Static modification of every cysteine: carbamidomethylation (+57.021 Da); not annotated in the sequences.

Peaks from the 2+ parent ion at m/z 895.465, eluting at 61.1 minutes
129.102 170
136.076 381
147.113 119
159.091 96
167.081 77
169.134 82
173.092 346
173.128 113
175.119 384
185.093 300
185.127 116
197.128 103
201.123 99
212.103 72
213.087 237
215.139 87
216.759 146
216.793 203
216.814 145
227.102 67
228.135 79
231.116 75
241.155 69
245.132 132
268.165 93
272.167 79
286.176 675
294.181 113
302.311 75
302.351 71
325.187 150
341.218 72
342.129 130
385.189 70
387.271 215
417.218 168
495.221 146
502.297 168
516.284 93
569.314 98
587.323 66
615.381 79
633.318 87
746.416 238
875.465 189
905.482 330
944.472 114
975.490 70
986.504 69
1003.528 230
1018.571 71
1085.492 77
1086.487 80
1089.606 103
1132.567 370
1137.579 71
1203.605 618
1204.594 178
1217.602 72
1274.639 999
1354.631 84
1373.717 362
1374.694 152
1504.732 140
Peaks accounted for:
- 173.092: b2
- 175.119: y1
- 185.127: internal-AL
- 231.116: internal-MV
- 245.132: internal-LM
- 268.165: b3-H2O
- 286.176: b3
- 387.271: y3
- 417.218: b4
- 502.297: y4
- 516.284: b5
- 569.314: b6-H2O
- 587.323: b6
- 615.381: y5
- 746.416: y6
- 875.465: y7
- 986.504: y8-NH3
- 1003.528: y8
- 1132.567: y9
- 1203.605: y10
- 1274.639: y11
- 1373.717: y12
Assignment: TALMVAAEQEMLDIVR - 0.99
Molecular formula: C76H132N20O25S2
Backbone bonds with an ion: 13 of 15
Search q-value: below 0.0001
Observed mass: 1788.915 Da

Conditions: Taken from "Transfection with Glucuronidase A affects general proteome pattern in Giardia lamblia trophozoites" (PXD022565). Sample species: Giardia duodenalis assemblage B. Trophozoite pellets lysed in 8 M urea, reduced, alkylated, acetone precipitated, trypsin digested; 500 ng injected in triplicate on EASY-nLC 1000 C18 60 min gradient, Q Exactive HF, top-15 data-dependent acquisition. Experimental condition: strain: WBC6; material: trophozoites; genotype: wild type (untransfected); medium: modified TYI-S-33. The digesting enzyme was trypsin. MS2 spectra: HCD, acquired on Q Exactive HF.